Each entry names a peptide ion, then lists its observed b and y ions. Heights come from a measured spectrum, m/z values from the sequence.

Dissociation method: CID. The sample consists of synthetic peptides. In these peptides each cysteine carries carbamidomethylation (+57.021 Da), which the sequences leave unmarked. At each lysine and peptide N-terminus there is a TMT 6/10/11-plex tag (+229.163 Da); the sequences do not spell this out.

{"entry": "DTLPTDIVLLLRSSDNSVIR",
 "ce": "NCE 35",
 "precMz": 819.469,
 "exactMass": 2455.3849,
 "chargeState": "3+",
 "Mz": [345.197, 446.245, 474.303, 517.273, 559.329, 573.815, 588.346, 630.357, 656.382, 686.899, 703.373, 736.433, 757.429, 790.405, 792.975, 834.001, 850.489, 872.456, 877.437, 901.013, 935.030, 949.539, 985.540, 992.052, 1006.081, 1035.568, 1056.605, 1084.609, 1141.644, 1197.693, 1310.777, 1423.861],
 "height": [7.0, 6.0, 2.0, 1.0, 17.0, 1.0, 52.0, 2.0, 3.0, 2.0, 2.0, 2.0, 2.0, 12.0, 47.0, 1.0, 2.0, 28.0, 12.0, 2.0, 100.0, 22.0, 6.0, 3.0, 7.0, 12.0, 20.0, 13.0, 15.0, 3.0, 5.0, 1.0],
 "annotation": ["b(1)", "b(2)", "y(4)", "y(9)++", "b(3)", "y(10)++", "y(5)", "y(11)++", "b(4)", "y(12)++", "y(6)", "y(13)++", "b(5)", "y(7)", "y(14)++", "b(13)++", "y(15)++", "b(6)", "y(8)", "y(16)++", "b(15)++", "y(17)++", "b(7)", "b(16)++", "y(18)++", "b(17)++", "y(19)++", "b(8)", "b(19)++", "b(9)", "b(10)", "b(11)"]}

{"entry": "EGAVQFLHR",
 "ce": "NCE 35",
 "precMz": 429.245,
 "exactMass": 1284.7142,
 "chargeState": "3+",
 "Mz": [156.593, 175.119, 213.135, 286.669, 312.178, 350.698, 359.213, 400.232, 416.234, 425.262, 487.271, 556.309, 572.330, 586.340, 700.389, 714.398, 861.467, 974.551],
 "height": [2.0, 15.0, 4.0, 16.0, 31.0, 18.0, 2.0, 8.0, 6.0, 7.0, 99.0, 11.0, 100.0, 70.0, 21.0, 30.0, 6.0, 3.0],
 "annotation": ["y(2)++", "y(1)", "y(3)++", "y(4)++", "y(2)", "y(5)++", "b(1)", "y(6)++", "b(2)", "y(3)", "b(3)", "b(8)++", "y(4)", "b(4)", "y(5)", "b(5)", "b(6)", "b(7)"]}

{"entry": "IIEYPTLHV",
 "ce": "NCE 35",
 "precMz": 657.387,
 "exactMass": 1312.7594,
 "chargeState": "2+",
 "Mz": [255.145, 343.254, 368.229, 456.338, 566.330, 585.381, 598.847, 729.393, 748.444, 845.497, 858.436, 946.545, 971.520, 1059.629],
 "height": [23.0, 5.0, 4.0, 3.0, 8.0, 40.0, 100.0, 10.0, 26.0, 1.0, 1.0, 19.0, 3.0, 66.0],
 "annotation": ["y(2)", "b(1)", "y(3)", "b(2)", "y(5)", "b(3)", "b(8)++", "y(6)", "b(4)", "b(5)", "y(7)", "b(6)", "y(8)", "b(7)"]}

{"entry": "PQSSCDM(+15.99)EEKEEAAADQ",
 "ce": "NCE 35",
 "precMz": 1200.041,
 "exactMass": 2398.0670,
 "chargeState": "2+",
 "Mz": [455.282, 542.314, 629.346, 833.894, 898.416, 904.403, 962.937, 998.456, 1033.974, 1051.439, 1069.493, 1090.558, 1127.006, 1180.481, 1219.600, 1309.524, 1348.643, 1495.678, 1610.705, 1666.782, 1857.768, 1944.800],
 "height": [1.0, 2.0, 1.0, 3.0, 6.0, 25.0, 13.0, 12.0, 16.0, 1.0, 17.0, 8.0, 100.0, 3.0, 4.0, 5.0, 2.0, 12.0, 1.0, 1.0, 2.0, 1.0],
 "annotation": ["b(2)", "b(3)", "b(4)", "b(10)++", "b(11)++", "b(6)", "b(12)++", "b(13)++", "b(14)++", "b(7)", "b(15)++", "y(8)", "b(16)++", "b(8)", "y(9)", "b(9)", "y(10)", "y(11)", "y(12)", "b(10)", "y(14)", "y(15)"]}